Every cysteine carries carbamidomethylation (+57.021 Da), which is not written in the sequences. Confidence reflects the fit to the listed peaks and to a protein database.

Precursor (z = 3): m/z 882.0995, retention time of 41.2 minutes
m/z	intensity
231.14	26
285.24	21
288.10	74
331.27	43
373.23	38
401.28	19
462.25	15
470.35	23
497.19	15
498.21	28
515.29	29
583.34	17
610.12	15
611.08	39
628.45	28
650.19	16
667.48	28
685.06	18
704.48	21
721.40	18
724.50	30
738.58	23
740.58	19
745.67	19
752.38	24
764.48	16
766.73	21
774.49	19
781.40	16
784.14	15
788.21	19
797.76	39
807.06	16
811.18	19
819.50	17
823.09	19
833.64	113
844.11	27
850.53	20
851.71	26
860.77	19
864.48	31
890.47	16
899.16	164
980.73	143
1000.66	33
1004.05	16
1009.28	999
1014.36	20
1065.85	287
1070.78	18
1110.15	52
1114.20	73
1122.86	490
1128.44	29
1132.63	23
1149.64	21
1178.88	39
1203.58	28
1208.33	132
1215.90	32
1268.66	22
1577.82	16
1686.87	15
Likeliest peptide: TEGINIGYMAFNIAAVEEFQDRR [0.99]
Mods: none
Measured neutral mass: 2643.277 Da
Order not fixed by the main ion series: T1-E2, M9-F11, N12-I13, A15-D21
Labelled peaks: b2 at 231.14 | b3 at 288.10 | y2 at 331.27 | a4 at 373.23 | b5-17 at 498.21 | b5 at 515.29 | y10^2 at 611.08 | b6 at 628.45 | y12^2 at 724.50 | y14^2 or b16^2 at 833.64 | y15^2 at 899.16 | y16^2 at 980.73 | y17^2 at 1009.28 | y18^2 at 1065.85 | y19^2 at 1122.86 | y9-17 at 1132.63 | y9 at 1149.64 | y10-17 at 1203.58

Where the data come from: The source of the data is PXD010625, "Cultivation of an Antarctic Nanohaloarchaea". The sample: run type: fraction series; organism: Candidatus Nanohaloarchaeum antarcticus with Halorubrum lacusprofundi (enrichment co-culture); material: cells (whole cell protein extract); extract: SDS-PAGE gel slice, in-gel trypsin digest; fraction: gel slice 52-95 kDa. Proteins were proteolysed with trypsin. Source instrument: Orbitrap Fusion Lumos. Fragment tolerance: 0.5 m/z.